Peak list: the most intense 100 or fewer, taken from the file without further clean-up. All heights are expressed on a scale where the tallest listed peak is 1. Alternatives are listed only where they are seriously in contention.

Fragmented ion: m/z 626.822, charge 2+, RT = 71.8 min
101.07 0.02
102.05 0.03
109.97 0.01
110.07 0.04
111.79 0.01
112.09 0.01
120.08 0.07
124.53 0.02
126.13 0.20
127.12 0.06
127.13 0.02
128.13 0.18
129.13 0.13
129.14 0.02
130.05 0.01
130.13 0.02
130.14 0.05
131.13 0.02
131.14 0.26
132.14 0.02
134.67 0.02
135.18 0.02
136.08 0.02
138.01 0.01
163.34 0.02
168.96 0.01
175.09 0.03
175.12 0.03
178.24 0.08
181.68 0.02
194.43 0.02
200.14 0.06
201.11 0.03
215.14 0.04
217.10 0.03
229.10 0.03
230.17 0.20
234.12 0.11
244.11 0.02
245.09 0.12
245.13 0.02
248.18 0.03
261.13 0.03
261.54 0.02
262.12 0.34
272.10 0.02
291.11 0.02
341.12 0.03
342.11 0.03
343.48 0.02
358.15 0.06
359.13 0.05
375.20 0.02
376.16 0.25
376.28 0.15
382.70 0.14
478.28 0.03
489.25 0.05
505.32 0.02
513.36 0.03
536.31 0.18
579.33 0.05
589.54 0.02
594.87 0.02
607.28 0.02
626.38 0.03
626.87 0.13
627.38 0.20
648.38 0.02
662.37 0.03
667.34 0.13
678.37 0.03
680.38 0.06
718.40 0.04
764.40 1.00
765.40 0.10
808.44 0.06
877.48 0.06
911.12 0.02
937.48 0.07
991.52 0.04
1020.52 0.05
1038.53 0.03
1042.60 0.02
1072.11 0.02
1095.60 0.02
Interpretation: NFNLPMC(+57.02)K(+229.16), 0.99
Elemental formula: C52[13C]4H90N13[15N]O14S2
Calculated monoisotopic mass: 1251.6307 Da
Bonds covered: 6 of 7
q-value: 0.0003
Assigned peaks: 376.28 is y1 | 536.31 is y2 | 667.34 is y3 | 764.40 is y4 | 382.70 is y4++ | 877.48 is y5 | 991.52 is y6 | 262.12 is b2 | 376.16 is b3 | 489.25 is b4 | 244.11 is b2-H2O | 245.09 is b2-NH3 | 358.15 is b3-H2O | 359.13 is b3-NH3 | 234.12 is a2 | 201.11 is internal PM-CO | 229.10 is internal PM | 375.20 is internal FNL | 120.08 is immonium F | 230.17 is tag ion | 126.13 is reporter ion | 127.12 is reporter ion | 127.13 is reporter ion | 128.13 is reporter ion | 129.13 is reporter ion | 129.14 is reporter ion | 130.13 is reporter ion | 130.14 is reporter ion | 131.13 is reporter ion | 131.14 is reporter ion | 132.14 is reporter ion M+1 | 765.40 is y4 M+1

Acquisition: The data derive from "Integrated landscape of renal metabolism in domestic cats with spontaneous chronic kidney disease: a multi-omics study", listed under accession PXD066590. In terms of species, the sample is from Felis catus. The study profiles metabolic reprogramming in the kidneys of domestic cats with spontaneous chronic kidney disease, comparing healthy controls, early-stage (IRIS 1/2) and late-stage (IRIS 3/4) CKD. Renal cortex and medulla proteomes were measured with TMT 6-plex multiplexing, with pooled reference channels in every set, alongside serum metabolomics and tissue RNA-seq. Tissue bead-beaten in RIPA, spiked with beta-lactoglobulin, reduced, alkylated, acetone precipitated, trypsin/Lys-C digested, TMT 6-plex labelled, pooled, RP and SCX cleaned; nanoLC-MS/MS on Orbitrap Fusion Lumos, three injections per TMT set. Sample details: material: kidney medulla. For digestion, trypsin was used. The spectra were recorded on Orbitrap Fusion Lumos.